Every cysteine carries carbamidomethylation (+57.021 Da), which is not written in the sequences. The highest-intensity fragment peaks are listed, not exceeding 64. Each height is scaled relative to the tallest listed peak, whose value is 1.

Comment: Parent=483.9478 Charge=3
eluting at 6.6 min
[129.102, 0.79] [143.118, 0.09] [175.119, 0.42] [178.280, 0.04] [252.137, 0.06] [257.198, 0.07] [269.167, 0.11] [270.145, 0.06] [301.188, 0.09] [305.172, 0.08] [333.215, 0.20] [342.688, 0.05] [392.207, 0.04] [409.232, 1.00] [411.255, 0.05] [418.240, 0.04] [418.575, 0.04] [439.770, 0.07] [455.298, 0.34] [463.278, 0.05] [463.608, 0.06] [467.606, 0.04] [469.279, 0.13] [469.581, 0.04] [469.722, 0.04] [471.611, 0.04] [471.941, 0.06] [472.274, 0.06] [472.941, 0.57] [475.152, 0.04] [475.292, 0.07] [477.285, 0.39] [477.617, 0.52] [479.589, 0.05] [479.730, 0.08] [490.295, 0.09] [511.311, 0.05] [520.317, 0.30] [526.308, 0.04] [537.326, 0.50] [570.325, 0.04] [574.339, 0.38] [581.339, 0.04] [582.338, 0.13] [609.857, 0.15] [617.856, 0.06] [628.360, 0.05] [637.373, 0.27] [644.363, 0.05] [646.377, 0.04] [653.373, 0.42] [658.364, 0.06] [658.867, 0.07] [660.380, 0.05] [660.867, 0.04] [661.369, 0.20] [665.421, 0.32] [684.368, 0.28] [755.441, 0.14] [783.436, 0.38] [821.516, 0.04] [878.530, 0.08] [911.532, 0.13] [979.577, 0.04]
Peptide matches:
- KSAPSTGGVKKPHR (prob. 0.99)
Formula: C62H108N22O18; Monoisotopic mass: 1448.8212 Da; Bonds covered: 10 of 13; Measured neutral mass: 1448.822 Da
Ion assignments: 175.119 is y(1) | 269.167 is y(4)++ | 270.145 is b(3)-NH3 | 333.215 is y(5)++ | 392.207 is y(3)-NH3 | 409.232 is y(3) | 411.255 is y(7)++ | 439.770 is y(8)++ | 490.295 is y(9)++ | 537.326 is y(4) | 582.338 is y(11)++ | 617.856 is y(12)++ | 661.369 is y(13)++ | 665.421 is y(5) | 821.516 is y(7) | 878.530 is y(8) | 979.577 is y(9)

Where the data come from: The analysed material came from Mus musculus. The sample: material: chromatoid body from testis; genotype: control (Smg6 floxed, Ngn3-Cre negative); extract: DDX4 immunoprecipitation (chromatoid body isolation). The enzyme used for digestion was trypsin. Setup: LTQ Orbitrap Elite, HCD.